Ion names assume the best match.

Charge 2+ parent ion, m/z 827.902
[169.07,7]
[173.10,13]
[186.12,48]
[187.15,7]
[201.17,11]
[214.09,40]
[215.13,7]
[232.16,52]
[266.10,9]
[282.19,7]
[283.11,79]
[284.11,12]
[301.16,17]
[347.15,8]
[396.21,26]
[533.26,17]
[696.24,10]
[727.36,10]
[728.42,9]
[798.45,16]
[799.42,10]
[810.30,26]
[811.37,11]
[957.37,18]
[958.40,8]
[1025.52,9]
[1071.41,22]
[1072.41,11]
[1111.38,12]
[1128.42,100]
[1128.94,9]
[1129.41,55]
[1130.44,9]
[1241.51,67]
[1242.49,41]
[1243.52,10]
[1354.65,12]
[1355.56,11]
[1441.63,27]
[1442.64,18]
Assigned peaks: 232.16 -> y2 +GR | 347.15 -> y3 +D | 533.26 -> y4 +W | 696.24 -> y5 +Y | 810.30 -> y6 +N | 957.37 -> y7 +F | 1071.41 -> y8 +N | 1128.42 -> y9 +G | 1241.51 -> y10 +L | 1354.65 -> y11 +I | 1441.63 -> y12 +S | 214.09 -> b2 +NV | 301.16 -> b3 +S | 1111.38 -> y9-NH3 | 283.11 -> b3-H2O | 396.21 -> b4-H2O | 186.12 -> a2 | 811.37 -> y6 M+1 | 958.40 -> y7 M+1 | 1072.41 -> y8 M+1 | 1242.49 -> y10 M+1 | 1355.56 -> y11 M+1 | 1442.64 -> y12 M+1
Ranking: {"NVSILGNFNYWDGR": "high, 99%"}
Molecular formula: C75H107N21O22
Intensity explained: 76%
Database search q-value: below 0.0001
Precursor neutral mass: 1653.789 Da

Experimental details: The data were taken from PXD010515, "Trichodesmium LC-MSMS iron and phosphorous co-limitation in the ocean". The sample comes from Trichodesmium erythraeum IMS101. Experimental condition: strain: IMS101. Peptides were produced with trypsin as the protease. Instrument: Orbitrap Fusion. Fragments were measured at unit resolution, so match them within 0.5 m/z.